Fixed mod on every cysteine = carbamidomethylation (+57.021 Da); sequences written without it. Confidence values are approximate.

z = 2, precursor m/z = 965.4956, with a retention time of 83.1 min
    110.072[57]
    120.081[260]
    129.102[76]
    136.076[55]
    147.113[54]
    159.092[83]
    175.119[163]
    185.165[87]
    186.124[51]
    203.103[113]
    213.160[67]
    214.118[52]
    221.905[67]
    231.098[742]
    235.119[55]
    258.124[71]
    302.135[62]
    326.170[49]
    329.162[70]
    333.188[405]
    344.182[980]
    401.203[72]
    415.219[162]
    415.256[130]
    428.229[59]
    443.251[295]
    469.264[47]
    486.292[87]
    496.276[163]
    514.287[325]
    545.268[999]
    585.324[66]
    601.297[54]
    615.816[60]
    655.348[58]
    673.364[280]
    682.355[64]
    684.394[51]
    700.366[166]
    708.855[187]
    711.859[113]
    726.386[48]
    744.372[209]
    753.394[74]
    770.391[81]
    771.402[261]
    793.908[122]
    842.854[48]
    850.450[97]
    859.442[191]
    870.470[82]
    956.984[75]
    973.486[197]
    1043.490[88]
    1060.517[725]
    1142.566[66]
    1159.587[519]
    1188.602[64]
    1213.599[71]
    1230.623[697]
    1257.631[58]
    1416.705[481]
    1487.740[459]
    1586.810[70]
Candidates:
1. TELVAWAVSNWKPDSAR, probability 99%
Modified residues: none | Chemical formula: C87H132N24O26 | Calculated mass: 1928.9745 Da | Residues whose order the peaks leave open: T1-E2, P13-D14, S15-A16
Peak assignments:
* 159.09 = immonium W
* 175.12 = y1
* 185.17 = internal-LV-CO
* 203.10 = a2
* 213.16 = internal-LV
* 231.10 = b2
* 258.12 = internal-AW
* 326.17 = b3-H2O
* 329.16 = internal-AWA
* 333.19 = y3
* 344.18 = b3
* 415.26 = a4
* 428.23 = internal-VAWA
* 443.25 = b4
* 486.29 = a5
* 496.28 = b5-H2O
* 514.29 = b5
* 545.27 = y5
* 615.82 = y11++
* 655.35 = y6-H2O
* 673.36 = y6
* 682.36 = b6-H2O
* 700.37 = b6
* 708.86 = y12++
* 744.37 = y13++
* 753.39 = b7-H2O
* 771.40 = b7
* 793.91 = y14++
* 850.45 = y15++
* 859.44 = y7
* 870.47 = b8
* 956.98 = precursor-NH3++
* 973.49 = y8
* 1043.49 = y9-NH3
* 1060.52 = y9
* 1142.57 = y10-NH3
* 1159.59 = y10
* 1213.60 = y11-NH3
* 1230.62 = y11
* 1257.63 = b11
* 1416.71 = y12
* 1487.74 = y13
* 1586.81 = y14

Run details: Sample organism: Homo sapiens. Triton X-100/TBS protein extraction, ProteoMiner low-abundance protein enrichment, tryptic digestion, peptide fractionation; LC-MS/MS on Q Exactive HF with PRM verification. Recorded for this sample: material: bladder tissue; method: LC-MS/MS, Q Exactive HF. The digestion used trypsin. Tandem mass spectra were obtained by HCD.